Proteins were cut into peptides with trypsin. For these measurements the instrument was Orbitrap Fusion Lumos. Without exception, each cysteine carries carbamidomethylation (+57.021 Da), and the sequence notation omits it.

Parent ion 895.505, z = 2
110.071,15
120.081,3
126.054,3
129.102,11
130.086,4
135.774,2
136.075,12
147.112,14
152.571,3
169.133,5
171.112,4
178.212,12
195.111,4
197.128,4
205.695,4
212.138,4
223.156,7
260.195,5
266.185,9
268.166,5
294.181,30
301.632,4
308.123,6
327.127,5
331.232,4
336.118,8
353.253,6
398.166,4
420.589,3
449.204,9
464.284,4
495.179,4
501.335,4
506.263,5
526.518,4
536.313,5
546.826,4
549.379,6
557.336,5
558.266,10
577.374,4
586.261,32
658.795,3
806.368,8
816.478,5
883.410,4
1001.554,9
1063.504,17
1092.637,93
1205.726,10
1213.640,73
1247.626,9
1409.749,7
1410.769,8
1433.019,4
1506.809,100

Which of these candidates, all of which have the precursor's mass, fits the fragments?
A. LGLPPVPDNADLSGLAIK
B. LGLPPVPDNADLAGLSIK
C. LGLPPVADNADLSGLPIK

LGLPPVPDNADLSGLAIK, listed as A. Matched fragment ions of the b and y series: 11 for A, 9 for B and 7 for C.

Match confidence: almost certain, 99%
What each peak is: 129.102 -> y1-H2O | 130.086 -> y1-NH3 | 147.112 -> y1 | 171.112 -> b2 | 260.195 -> y2 | 266.185 -> b3-H2O | 268.166 -> int. GLP | 294.181 -> int. PPV | 327.127 -> int. PDN | 331.232 -> y3 | 398.166 -> int. PDNA | 501.335 -> y5 | 577.374 -> b6 | 816.478 -> y8 | 1001.554 -> y10 | 1213.640 -> y12 | 1409.749 -> y14 | 1506.809 -> y15